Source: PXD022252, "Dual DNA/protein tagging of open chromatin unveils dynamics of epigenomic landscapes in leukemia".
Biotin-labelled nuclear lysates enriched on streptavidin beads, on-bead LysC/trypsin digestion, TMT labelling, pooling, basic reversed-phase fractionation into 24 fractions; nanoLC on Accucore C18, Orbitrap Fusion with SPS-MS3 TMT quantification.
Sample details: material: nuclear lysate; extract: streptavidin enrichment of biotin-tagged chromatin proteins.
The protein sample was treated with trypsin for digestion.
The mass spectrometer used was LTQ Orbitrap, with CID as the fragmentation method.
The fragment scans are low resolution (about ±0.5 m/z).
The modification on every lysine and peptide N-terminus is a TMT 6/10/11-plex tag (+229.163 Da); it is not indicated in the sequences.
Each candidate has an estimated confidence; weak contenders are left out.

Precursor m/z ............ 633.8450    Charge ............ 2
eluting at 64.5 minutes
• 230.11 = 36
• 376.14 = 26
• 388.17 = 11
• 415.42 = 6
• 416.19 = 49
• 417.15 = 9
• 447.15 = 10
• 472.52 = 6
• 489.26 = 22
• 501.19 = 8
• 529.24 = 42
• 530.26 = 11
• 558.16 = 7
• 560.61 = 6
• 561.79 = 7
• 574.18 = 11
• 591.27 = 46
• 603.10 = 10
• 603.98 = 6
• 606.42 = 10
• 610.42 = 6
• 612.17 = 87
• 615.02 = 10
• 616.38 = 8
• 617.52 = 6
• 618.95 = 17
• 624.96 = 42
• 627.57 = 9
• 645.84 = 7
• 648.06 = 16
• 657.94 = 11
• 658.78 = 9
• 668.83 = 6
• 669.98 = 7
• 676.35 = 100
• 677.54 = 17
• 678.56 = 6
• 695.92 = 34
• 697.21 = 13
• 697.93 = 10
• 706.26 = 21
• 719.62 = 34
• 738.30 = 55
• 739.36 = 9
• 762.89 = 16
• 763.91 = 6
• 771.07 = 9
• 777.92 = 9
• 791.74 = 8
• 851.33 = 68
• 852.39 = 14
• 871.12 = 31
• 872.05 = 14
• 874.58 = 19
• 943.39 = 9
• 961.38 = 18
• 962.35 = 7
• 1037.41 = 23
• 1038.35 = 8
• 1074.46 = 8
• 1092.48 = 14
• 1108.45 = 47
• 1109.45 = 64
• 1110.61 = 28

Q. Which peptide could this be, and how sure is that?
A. WLFPTSMR - firm, 99%

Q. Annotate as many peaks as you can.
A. 376.14 -> y3-NH3+, 388.17 -> a1+, 416.19 -> b1+, 417.15 -> b1+ 13C, 501.19 -> a2+, 529.24 -> b2+, 530.26 -> b2+ 13C, 574.18 -> y5-NH3+, 591.27 -> y5+, 624.96 -> parent-H2O++, 676.35 -> b3+, 677.54 -> b3+ 13C, 738.30 -> y6+, 739.36 -> y6+ 13C, 851.33 -> y7+, 852.39 -> y7+ 13C, 874.58 -> b5+, 943.39 -> b6-H2O+, 961.38 -> b6+, 962.35 -> b6+ 13C, 1074.46 -> b7-H2O+, 1092.48 -> b7+

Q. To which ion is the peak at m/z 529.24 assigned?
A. The ion b2+ accounts for m/z 529.24: the first 2 residues (WL), charge 1+.

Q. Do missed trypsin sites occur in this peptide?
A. Missed sites: 0.